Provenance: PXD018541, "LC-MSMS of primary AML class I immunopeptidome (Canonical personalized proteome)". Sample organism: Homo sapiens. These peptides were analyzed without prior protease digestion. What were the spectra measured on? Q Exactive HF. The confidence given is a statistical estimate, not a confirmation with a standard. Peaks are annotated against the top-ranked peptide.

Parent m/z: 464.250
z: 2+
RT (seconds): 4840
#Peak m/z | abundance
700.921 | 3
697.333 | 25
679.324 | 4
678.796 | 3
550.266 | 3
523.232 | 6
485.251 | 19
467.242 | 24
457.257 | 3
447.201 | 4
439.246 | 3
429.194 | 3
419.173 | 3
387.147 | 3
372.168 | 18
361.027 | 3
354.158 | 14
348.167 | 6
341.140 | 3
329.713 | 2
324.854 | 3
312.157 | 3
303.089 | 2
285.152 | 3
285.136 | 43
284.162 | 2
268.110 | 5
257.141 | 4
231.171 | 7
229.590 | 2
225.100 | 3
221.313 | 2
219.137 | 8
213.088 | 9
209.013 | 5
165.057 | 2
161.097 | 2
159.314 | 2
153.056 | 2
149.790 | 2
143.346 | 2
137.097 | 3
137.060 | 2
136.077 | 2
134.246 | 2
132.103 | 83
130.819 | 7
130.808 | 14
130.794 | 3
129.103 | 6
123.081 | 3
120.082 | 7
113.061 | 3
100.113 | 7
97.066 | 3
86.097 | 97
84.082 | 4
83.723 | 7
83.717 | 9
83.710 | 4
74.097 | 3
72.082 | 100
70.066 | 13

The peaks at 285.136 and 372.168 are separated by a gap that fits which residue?
Here the gap is 87.032, a match for serine (S) with its residue mass of 87.032.

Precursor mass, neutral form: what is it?
That works out to 926.485 Da: (m/z − 1.00728) × 2.

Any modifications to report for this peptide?
None.

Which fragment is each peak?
[(132.103, "y1 +L"), (231.171, "y2 +V"), (285.136, "b2 +FH"), (372.168, "b3 +S"), (485.251, "b4 +L"), (697.333, "b6 +PD"), (354.158, "b3-18"), (467.242, "b4-18"), (679.324, "b6-18"), (257.141, "a2"), (457.257, "a4"), (213.088, "internal-PD"), (225.100, "internal-HS"), (312.157, "internal-PDV"), (70.066, "Imm-P"), (72.082, "Imm-V"), (86.097, "Imm-L/I"), (120.082, "Imm-F")]

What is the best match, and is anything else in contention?
FHSLPDVL (prob. 99%)

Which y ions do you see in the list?
y1 and y2.

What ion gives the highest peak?
The signal at m/z 72.082 is annotated Imm-V: the immonium ion of valine.

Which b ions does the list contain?
b2, b3, b4 and b6.